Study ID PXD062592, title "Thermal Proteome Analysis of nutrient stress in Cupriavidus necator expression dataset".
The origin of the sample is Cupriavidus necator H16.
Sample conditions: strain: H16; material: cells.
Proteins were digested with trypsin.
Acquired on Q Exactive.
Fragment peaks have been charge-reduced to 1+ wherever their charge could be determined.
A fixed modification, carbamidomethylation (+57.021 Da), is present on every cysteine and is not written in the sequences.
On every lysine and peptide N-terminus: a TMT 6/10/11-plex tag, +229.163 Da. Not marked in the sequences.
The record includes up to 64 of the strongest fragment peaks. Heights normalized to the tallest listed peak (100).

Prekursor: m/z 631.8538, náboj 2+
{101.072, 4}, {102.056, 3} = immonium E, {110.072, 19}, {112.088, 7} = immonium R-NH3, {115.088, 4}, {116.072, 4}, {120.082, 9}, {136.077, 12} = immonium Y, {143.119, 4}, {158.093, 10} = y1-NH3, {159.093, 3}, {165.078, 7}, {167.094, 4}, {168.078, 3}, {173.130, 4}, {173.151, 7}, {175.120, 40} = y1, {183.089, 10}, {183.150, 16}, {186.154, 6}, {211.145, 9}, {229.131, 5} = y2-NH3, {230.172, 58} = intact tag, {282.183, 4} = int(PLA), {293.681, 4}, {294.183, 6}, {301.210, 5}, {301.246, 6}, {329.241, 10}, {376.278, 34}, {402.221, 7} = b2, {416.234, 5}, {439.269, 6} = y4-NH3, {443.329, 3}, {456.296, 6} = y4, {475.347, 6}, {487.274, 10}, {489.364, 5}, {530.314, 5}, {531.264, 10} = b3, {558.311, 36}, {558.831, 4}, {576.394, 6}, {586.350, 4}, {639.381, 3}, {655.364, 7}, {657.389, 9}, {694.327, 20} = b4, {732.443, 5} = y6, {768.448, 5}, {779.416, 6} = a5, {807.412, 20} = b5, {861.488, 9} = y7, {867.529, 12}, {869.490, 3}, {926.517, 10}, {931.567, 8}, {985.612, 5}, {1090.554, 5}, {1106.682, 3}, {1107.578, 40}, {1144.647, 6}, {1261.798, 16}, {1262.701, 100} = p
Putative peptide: GDEYLPLAR 0.99
Modified residues: only the fixed ones
Precursor error: +4.8 ppm
From protein: Phosphogluconate dehydratase (edd1, Q0KCF2)
Location: 276-284
Order taken from the database: G1-D2, P6-A8